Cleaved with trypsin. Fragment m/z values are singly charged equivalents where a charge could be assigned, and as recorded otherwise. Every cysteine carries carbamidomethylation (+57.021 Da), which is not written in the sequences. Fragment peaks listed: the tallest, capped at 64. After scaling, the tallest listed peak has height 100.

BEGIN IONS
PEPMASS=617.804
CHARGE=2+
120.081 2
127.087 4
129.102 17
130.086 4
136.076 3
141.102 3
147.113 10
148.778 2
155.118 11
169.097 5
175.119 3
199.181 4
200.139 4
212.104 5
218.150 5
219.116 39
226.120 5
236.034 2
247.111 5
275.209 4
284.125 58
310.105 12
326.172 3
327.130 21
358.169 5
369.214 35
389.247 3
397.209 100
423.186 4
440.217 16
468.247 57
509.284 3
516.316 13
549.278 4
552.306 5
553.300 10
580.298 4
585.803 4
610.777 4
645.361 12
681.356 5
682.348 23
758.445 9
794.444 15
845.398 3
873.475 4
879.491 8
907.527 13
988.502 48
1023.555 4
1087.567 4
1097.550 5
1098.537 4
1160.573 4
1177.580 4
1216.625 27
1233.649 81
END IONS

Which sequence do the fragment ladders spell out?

For precursor m/z 617.804 and charge 2+: neutral mass 1233.593 Da.

y series read C-terminus first; origin at water plus a proton (19.018):
y1 147.113: +128.095 = K
y2 218.150: +71.037 = A
y ion 516.316: +298.166 = an unread stretch
y ion 645.361: +129.045 = E
y ion 758.445: +113.084 = L/I
y ion 873.475: +115.030 = D
y ion 988.502: +115.027 = D
y ion 1087.567: +99.065 = V
From the end of the y ladder to the whole peptide (MH+): 147.03 = M(+15.99)

What the steps support is M(ox)VDDLE[gap 298.166]AK; they leave the rest open. Any L could be I.

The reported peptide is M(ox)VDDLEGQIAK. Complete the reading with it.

298.166 Da is GQI, whose residues add up to 298.164.
The whole peptide comes to 1233.591 Da, against 1233.593 measured.

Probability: 99%
Annotated peaks:
- y1-H2O+, 129.102
- y1-NH3+, 130.086
- y1+, 147.113
- y2-H2O+, 200.139
- y2+, 218.150
- a2+, 219.116
- b2+, 247.111
- y5+, 516.316
- parent-CH4SO++, 585.803
- y6+, 645.361
- y7+, 758.445
- y8+, 873.475
- y9+, 988.502
- y10+, 1087.567